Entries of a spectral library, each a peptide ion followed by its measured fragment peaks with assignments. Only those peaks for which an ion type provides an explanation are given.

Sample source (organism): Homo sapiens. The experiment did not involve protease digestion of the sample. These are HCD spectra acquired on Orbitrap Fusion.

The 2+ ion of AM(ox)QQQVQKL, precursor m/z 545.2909
m/z:84.044, i:258, label:Imm-Q-NH3
m/z:84.081, i:999, label:Imm-K-NH3
m/z:86.096, i:232, label:Imm-L/I
m/z:101.071, i:344, label:Imm-Q
m/z:155.082, i:227, label:b2-CH4SO
m/z:219.080, i:433, label:b2
m/z:243.171, i:75, label:y2-NH3
m/z:260.197, i:812, label:y2
m/z:283.140, i:115, label:b3-CH4SO
m/z:347.139, i:113, label:b3
m/z:356.193, i:88, label:int(QQV)
m/z:370.245, i:117, label:y3-H2O
m/z:371.229, i:131, label:y3-NH3
m/z:385.183, i:95, label:int(QQQ)
m/z:388.256, i:156, label:y3
m/z:475.198, i:133, label:b4
m/z:479.744, i:166, label:b8^2
m/z:480.247, i:172, label:b8^2 isotope
m/z:487.324, i:165, label:y4
m/z:513.291, i:217, label:parent-CH4SO^2
m/z:536.287, i:79, label:parent-H2O^2
m/z:598.358, i:96, label:y5-NH3
m/z:603.256, i:159, label:b5
m/z:615.383, i:122, label:y5
m/z:685.300, i:94, label:b6-NH3
m/z:702.324, i:232, label:b6
m/z:726.414, i:105, label:y6-NH3
m/z:743.441, i:135, label:y6
m/z:813.359, i:100, label:b7-NH3
m/z:830.382, i:439, label:b7
m/z:854.473, i:244, label:y7-NH3
m/z:871.498, i:531, label:y7
Conf.: 99%